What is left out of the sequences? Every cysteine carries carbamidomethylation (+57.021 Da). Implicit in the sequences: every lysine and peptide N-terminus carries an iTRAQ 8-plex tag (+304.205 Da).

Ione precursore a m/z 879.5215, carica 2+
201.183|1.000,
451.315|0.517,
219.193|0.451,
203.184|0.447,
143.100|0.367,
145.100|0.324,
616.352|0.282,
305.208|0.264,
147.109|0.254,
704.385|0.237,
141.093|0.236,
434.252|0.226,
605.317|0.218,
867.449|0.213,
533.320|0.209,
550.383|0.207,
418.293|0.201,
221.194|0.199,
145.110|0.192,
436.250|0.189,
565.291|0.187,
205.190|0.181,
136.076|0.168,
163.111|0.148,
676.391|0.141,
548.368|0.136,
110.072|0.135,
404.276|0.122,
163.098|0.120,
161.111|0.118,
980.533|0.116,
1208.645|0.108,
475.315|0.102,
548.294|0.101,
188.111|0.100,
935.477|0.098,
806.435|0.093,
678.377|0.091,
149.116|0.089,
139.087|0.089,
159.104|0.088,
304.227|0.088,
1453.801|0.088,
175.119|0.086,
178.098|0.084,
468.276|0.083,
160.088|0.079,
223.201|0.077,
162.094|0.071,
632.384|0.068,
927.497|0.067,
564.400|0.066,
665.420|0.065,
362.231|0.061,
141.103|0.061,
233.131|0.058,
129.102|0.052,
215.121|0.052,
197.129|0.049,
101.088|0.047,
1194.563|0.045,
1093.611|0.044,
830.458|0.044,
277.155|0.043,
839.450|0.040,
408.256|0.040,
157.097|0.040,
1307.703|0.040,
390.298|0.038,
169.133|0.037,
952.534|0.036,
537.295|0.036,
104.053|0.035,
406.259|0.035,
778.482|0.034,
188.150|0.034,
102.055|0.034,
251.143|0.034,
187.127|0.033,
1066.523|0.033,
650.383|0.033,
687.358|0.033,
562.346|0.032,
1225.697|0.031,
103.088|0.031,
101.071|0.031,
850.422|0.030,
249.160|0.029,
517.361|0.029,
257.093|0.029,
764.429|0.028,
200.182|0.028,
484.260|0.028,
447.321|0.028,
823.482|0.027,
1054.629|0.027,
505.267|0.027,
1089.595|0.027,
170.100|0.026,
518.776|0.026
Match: ENGVYLIDVK [good, 90%]
Modified residues: only the fixed ones
Molecular formula: C66[13C]14H132N18[15N]2O23
Error: +5.7 ppm
Matched intensity: 25%
Species: Homo sapiens
Assigned peaks: y_1 (451.315), whole tag (305.208), b_4 (704.385), b_1 (434.252), b_3 (605.317), b_5 (867.449), y_2 (550.383), imm Y (136.076), a_4 (676.391), b_6 (980.533), b_8 (1208.645), b_2 (548.294), y_3 (665.420), b_7 (1093.611), a_5 (839.450), b_9 (1307.703), a_1 (406.259), y_4 (778.482), imm E (102.055), b_4-NH3 (687.358), b_5-NH3 (850.422), y_6 (1054.629)
Likely also present: MELQEMQLK, 2+, precursor 879.49. Ions: y_2 (564.400), b_2 (565.291), b_3 (678.377), b_4 (806.435), b_5 (935.477), y_5 (952.534)

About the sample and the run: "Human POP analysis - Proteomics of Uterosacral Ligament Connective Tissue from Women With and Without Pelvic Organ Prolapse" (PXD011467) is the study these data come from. Organism(s): Homo sapiens. Experimental condition: material: uterosacral ligament connective tissue. The digestion used trypsin. Instrument of acquisition: Q Exactive.